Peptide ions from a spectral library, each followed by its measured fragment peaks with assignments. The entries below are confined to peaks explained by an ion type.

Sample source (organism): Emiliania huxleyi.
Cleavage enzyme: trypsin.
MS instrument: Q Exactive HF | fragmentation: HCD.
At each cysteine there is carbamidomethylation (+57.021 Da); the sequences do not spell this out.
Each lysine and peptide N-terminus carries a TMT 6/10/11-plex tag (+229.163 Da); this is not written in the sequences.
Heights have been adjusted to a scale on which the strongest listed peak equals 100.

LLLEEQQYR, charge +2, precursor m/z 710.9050
- 101.071 2 imm. Q
- 102.056 2 imm. E
- 136.076 9 imm. Y
- 158.093 6 y1-NH3
- 175.119 11 y1
- 230.171 100 intact tag
- 315.260 10 a1
- 343.255 17 b1
- 456.339 7 b2
- 569.423 4 b3
- 594.299 3 y4
- 698.465 3 b4
- 827.508 2 b5
Confidence in the match: almost certain, 98%

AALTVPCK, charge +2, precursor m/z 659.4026
- 230.170 100 intact tag
- 258.091 3 internal PC
- 268.166 5 internal ALT-H2O
- 273.213 26 a1
- 286.177 2 internal ALT
- 301.207 47 b1
- 344.250 11 a2
- 372.245 49 b2
- 376.276 36 y1
- 457.334 7 a3
- 485.329 34 b3
- 536.307 9 y2
- 558.381 4 a4
- 568.366 22 b4-H2O
- 586.377 40 b4
- 633.359 73 y3
- 657.450 4 a5
- 667.435 11 b5-H2O
- 685.445 10 b5
- 732.426 7 y4
- 833.475 4 y5
- 946.558 3 y6
- 1017.597 3 y7
Confidence in the match: almost certain, 99%

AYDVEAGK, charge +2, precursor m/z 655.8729
- 136.076 3 imm. Y
- 230.170 100 intact tag
- 273.213 17 a1
- 279.098 1 internal YD
- 301.208 24 b1
- 376.276 15 y1
- 433.298 18 y2
- 436.276 7 a2
- 464.271 10 b2
- 504.335 13 y3
- 579.298 49 b3
- 615.365 3 y4-H2O
- 633.377 8 y4
- 678.368 6 b4
- 732.447 10 y5
- 779.414 1 a5
- 807.409 8 b5
- 847.473 5 y6
- 878.446 4 b6
- 935.467 1 b7
- 1010.536 4 y7
Confidence in the match: almost certain, 99%

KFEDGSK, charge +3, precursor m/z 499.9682
- 120.081 2 imm. F
- 230.170 100 intact tag
- 367.752 3 b2(2+)
- 376.276 12 y1
- 432.273 7 b3(2+)
- 463.308 2 y2
- 489.787 18 b4(2+)
- 520.330 29 y3
- 635.358 3 y4
- 764.400 2 y5
Confidence in the match: highly likely, 95%

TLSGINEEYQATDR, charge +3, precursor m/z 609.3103
- 102.055 16 imm. E
- 112.087 5 imm. R-NH3
- 136.076 92 imm. Y
- 158.093 12 y1-NH3
- 175.119 81 y1
- 199.072 6 internal TD-H2O
- 216.098 6 internal NE-CO
- 217.082 5 internal TD
- 226.082 32 internal NE-H2O
- 230.171 72 intact tag
- 241.082 10 internal EE-H2O
- 244.093 15 internal NE
- 259.093 4 internal EE
- 273.119 6 y2-NH3
- 290.146 8 y2
- 292.129 11 internal YQ
- 303.223 8 a1
- 331.218 26 b1
- 391.194 17 y3
- 416.308 6 a2
- 444.302 25 b2
- 462.231 38 y4
- 503.340 4 a3
- 513.324 12 b3-H2O
- 531.335 29 b3
- 560.361 7 a4
- 570.346 22 b4-H2O
- 572.279 6 y5-H2O
- 573.263 17 y5-NH3
- 588.356 100 b4
- 590.290 17 y5
- 673.445 20 a5
- 701.440 21 b5
- 753.353 17 y6
- 815.483 9 b6
- 882.396 5 y7
- 944.523 5 b7
Confidence in the match: almost certain, 99%